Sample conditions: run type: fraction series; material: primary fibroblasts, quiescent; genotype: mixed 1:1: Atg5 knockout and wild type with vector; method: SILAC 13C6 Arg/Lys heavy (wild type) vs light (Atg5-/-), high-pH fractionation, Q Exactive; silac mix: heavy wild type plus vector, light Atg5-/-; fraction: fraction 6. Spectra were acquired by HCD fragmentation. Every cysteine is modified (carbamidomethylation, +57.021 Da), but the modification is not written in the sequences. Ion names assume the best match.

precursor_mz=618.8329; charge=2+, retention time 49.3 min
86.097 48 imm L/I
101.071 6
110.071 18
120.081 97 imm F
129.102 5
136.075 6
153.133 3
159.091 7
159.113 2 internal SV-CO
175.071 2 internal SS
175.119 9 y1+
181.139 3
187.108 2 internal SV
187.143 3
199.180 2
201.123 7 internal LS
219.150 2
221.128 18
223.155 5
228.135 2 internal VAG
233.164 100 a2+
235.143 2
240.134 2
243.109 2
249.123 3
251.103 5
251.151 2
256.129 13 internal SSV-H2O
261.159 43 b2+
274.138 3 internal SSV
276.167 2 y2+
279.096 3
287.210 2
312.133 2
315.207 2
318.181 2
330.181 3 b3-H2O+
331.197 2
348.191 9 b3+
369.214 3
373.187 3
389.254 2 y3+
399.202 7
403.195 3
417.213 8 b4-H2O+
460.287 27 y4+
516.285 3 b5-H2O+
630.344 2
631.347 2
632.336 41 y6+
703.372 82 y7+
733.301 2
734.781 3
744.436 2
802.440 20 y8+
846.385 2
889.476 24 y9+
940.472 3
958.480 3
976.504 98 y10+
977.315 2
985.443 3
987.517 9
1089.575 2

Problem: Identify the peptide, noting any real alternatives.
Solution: FLSSVAGDALTR
Assignment confidence: 99%

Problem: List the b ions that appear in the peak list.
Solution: b2 and b3.